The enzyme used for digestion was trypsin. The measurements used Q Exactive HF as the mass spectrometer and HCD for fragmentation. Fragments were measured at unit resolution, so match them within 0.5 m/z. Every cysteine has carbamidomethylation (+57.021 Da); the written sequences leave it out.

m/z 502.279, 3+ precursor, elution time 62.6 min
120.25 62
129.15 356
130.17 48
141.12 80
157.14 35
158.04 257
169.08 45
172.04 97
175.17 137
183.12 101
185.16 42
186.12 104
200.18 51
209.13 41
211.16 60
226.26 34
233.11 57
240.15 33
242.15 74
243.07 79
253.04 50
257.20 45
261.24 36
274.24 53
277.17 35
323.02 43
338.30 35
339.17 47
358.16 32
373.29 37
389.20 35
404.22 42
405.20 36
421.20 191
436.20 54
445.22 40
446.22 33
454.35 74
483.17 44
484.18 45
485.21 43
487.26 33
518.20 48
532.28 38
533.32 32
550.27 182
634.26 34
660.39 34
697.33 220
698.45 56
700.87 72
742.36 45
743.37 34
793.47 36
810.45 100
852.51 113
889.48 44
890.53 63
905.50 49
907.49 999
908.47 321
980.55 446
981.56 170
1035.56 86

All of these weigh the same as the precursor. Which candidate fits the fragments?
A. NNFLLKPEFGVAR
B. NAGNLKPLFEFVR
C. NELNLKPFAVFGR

Answer: B, NAGNLKPLFEFVR. Matched b and y ions stand at 1 for A, 15 for B and 4 for C.

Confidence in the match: very high, 99%
Annotation: 175.17 [y1 +R]; 274.24 [y2 +V]; 421.20 [y3 +F]; 550.27 [y4 +E]; 697.33 [y5 +F]; 810.45 [y6 +L]; 907.49 [y7 +P]; 454.35 [y7++]; 1035.56 [y8 +K]; 660.39 [y11++ +GNL]; 186.12 [b2 +NA]; 243.07 [b3 +G]; 404.22 [y3-NH3]; 532.28 [y4-H2O]; 889.48 [y7-H2O]; 169.08 [b2-NH3]; 158.04 [a2 or y1-NH3]; 698.45 [y5 isotope]; 908.47 [y7 isotope]